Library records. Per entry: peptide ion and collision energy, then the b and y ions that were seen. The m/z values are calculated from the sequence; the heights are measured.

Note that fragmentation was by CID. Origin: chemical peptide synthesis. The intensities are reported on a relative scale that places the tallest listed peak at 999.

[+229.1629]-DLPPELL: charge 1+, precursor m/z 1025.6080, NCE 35
345.1971 320 b1
458.2812 549 b2
471.2813 70 y4
555.3340 180 b3
568.3341 999 y5
652.3867 20 b4
681.4182 110 y6
781.4293 659 b5
894.5134 699 b6

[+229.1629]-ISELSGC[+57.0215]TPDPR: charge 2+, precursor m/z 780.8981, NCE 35
272.1717 430 y2
559.3289 20 b3
672.4130 20 b4
759.4450 20 b5
976.4971 10 b7
1077.5448 30 b8
1218.5419 20 y11
1289.6245 999 b10

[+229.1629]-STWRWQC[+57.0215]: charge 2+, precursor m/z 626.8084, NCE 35
179.0485 20 y1
307.1071 20 y2
317.2022 120 b1
380.7188 350 b4(2+)
418.2499 130 b2
473.7585 180 b5(2+)
493.1864 70 y3
537.7878 999 b6(2+)
604.3292 430 b3
649.2875 70 y4
760.4304 170 b4
835.3668 180 y5
936.4145 280 y6
946.5096 60 b5
1074.5682 60 b6

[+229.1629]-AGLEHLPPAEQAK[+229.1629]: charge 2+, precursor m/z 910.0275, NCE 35
358.2288 20 b2
376.2757 60 y1
447.3128 30 y2
471.3128 50 b3
558.3242 10 b9(2+)
575.3714 40 y3
600.3555 160 b4
704.4140 20 y4
722.3933 10 b12(2+)
737.4144 310 b5
759.9275 20 y12(2+)
775.4511 40 y5
850.4984 729 b6
872.5039 70 y6
947.5512 20 b7
969.5566 999 y7
1044.6040 20 b8
1082.6407 100 y8
1115.6411 20 b9
1219.6996 80 y9
1244.6836 20 b10
1348.7422 20 y10
1372.7422 10 b11
1443.7793 30 b12
1461.8263 10 y11

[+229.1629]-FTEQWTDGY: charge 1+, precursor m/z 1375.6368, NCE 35
478.2863 20 b2
607.3289 110 b3
735.3875 210 b4
921.4668 180 b5
1022.5145 110 b6
1137.5414 999 b7
1194.5629 130 b8

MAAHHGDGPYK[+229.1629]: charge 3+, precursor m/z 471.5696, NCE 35
203.0849 110 b2
270.1732 40 y2(2+)
274.1220 50 b3
303.1343 20 b6(2+)
318.6996 270 y3(2+)
347.2103 190 y4(2+)
360.6477 180 b7(2+)
376.2757 559 y1
389.1585 150 b8(2+)
404.7238 310 y5(2+)
411.1809 50 b4
433.2345 90 y6(2+)
437.6849 240 b9(2+)
501.7639 230 y7(2+)
519.2166 180 b10(2+)
539.3391 340 y2
548.2398 380 b5
570.2934 210 y8(2+)
605.8120 999 y9(2+)
636.3918 110 y3
641.3305 879 y10(2+)
693.4133 130 y4
720.2882 110 b7
777.3097 110 b8
808.4402 20 y5
865.4617 40 y6
1002.5206 10 y7

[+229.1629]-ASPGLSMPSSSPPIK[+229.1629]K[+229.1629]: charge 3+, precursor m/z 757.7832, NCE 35
301.2073 60 b1
367.2704 30 y2(2+)
376.2757 100 y1
388.2393 110 b2
472.3389 90 y4(2+)
520.8652 999 y5(2+)
542.3136 40 b4
564.3813 150 y6(2+)
607.8973 60 y7(2+)
651.4133 30 y8(2+)
655.3976 110 b5
699.9397 350 y9(2+)
733.5336 90 y2
742.4297 220 b6
765.4599 40 y10(2+)
808.9760 80 y11(2+)
846.6177 40 y3
865.5179 20 y12(2+)
873.4702 360 b7
894.0287 20 y13(2+)
942.5551 320 y14(2+)
943.6705 230 y4
948.5369 100 b15(2+)
970.5229 10 b8
986.0711 140 y15(2+)
1040.7233 360 y5
1057.5549 320 b9
1127.7552 50 y6
1144.5870 40 b10
1214.7872 70 y7
1231.6190 160 b11
1301.8193 20 y8
1398.8721 70 y9

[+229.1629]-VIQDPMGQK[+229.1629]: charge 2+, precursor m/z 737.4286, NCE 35
329.2386 110 b1
376.2757 110 y1
442.3227 70 b2
504.3343 30 y2
516.7709 20 y7(2+)
561.3558 60 y3
570.3813 90 b3
685.4082 969 b4
692.3962 30 y4
789.4490 999 y5
904.4760 80 y6
913.5015 20 b6
970.5229 10 b7
1032.5345 70 y7
1098.5815 50 b8
1145.6187 120 y8

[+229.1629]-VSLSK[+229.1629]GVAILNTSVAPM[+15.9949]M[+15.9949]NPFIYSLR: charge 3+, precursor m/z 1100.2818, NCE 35
538.2984 20 y4
600.8895 30 b8(2+)
657.4315 10 b9(2+)
700.8387 40 y11(2+)
713.9735 30 b10(2+)
736.3572 20 y12(2+)
770.9950 30 b11(2+)
798.4509 20 y6
821.5188 30 b12(2+)
829.4075 20 y14(2+)
865.0349 30 b13(2+)
879.9313 20 y15(2+)
895.5036 20 y7
914.5690 999 b14(2+)
936.9528 20 y16(2+)
950.0876 140 b15(2+)
973.6447 10 b5
993.4948 20 y17(2+)
998.6140 120 b16(2+)
1009.5466 40 y8
1030.6661 20 b6
1050.0369 40 y18(2+)
1072.1317 120 b17(2+)
1085.5554 40 y19(2+)
1129.7345 10 b7
1145.6494 10 b18(2+)
1200.7716 20 b8
1202.6709 140 b19(2+)
1303.6173 20 y10
1313.8557 20 b9
1324.7314 10 b21(2+)
1381.2734 40 b22(2+)
1400.6702 80 y11
1426.9397 10 b10
1462.8052 30 b23(2+)
1471.7073 70 y12
1562.8632 10 b25(2+)
1570.7756 40 y13
1657.8076 10 y14
1828.1309 60 b14
1899.1680 20 b15

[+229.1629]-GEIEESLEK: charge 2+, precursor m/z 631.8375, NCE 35
276.1554 200 y2
287.1917 30 b1
303.1607 10 y5(2+)
367.6820 30 y6(2+)
389.2395 100 y3
416.2343 230 b2
424.2240 20 y7(2+)
476.2715 569 y4
488.7453 70 y8(2+)
529.3184 430 b3
605.3141 440 y5
658.3609 749 b4
734.3567 50 y6
787.4035 979 b5
847.4407 120 y7
874.4355 929 b6
976.4833 20 y8
987.5196 639 b7
1116.5623 999 b8